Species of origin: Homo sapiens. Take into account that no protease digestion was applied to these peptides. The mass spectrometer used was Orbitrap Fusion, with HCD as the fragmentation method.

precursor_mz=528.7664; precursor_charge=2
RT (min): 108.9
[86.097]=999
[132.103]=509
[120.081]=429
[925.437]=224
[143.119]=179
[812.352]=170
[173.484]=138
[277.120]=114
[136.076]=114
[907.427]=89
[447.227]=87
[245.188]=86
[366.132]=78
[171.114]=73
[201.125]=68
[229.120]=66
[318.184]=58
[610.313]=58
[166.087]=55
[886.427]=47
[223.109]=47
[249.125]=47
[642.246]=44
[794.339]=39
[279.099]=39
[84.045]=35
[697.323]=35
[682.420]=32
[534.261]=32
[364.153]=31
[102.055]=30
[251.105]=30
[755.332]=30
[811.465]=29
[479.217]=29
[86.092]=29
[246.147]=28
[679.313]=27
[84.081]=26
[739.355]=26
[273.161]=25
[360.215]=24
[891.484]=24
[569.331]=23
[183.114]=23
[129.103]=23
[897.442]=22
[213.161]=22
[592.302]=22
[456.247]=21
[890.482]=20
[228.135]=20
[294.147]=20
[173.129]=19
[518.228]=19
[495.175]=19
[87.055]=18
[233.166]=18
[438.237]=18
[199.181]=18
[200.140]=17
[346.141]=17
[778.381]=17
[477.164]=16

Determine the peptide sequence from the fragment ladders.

The neutral mass of the precursor (m/z 528.7664, 2+) is 1055.518 Da.

Series: y; read from: C-terminus; start: water plus a proton (19.018):
y1 132.103: +113.085 = L/I
y2 245.188: +113.085 = L/I
y3 360.215: +115.027 = D
y5 610.313: +250.098 = tentatively S + Y, order unknown
y6 739.355: +129.042 = E
y7 886.427: +147.072 = F
Last y ion to MH+: 170.10 = tentatively A + V, or G + L/I, order unknown

b series, N-terminal end first, starting from the mass of a proton (1.007):
b2 171.114: +170.107 = tentatively A + V, or G + L/I, order unknown
b3 318.184: +147.070 = F
b4 447.227: +129.043 = E
b5 534.261: +87.034 = S
b6 697.323: +163.062 = Y
b7 812.352: +115.029 = D
b8 925.437: +113.085 = L/I
What remains between the final b ion and the whole peptide (MH+, less water)? 113.08 = L/I

Together the steps give [170.107]FESYDLL, with each open stretch written as its mass. Read L as L or I.

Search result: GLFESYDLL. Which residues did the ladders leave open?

170.107 Da is GL, whose residues add up to 170.106.
Peptide mass: 1055.518 Da (calculated).

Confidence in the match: 0.99
Fragment ions: 132.103 is y1 +L, 245.188 is y2 +L, 360.215 is y3 +D, 610.313 is y5 +SY, 739.355 is y6 +E, 886.427 is y7 +F, 171.114 is b2 +GL, 318.184 is b3 +F, 447.227 is b4 +E, 534.261 is b5 +S, 697.323 is b6 +Y, 812.352 is b7 +D, 925.437 is b8 +L, 592.302 is y5-18, 679.313 is b6-18, 794.339 is b7-18, 907.427 is b8-18, 143.119 is a2, 897.442 is a8, 201.125 is internal DL-28, 223.109 is internal SY-28, 229.120 is internal DL, 249.125 is internal FE-28, 251.105 is internal SY, 277.120 is internal FE, 279.099 is internal YD, 346.141 is internal FES-18, 364.153 is internal FES, 366.132 is internal SYD, 479.217 is internal SYDL, 495.175 is internal ESYD, 84.045 is imm(E-18), 86.097 is imm(L/I), 102.055 is imm(E), 120.081 is imm(F), 136.076 is imm(Y)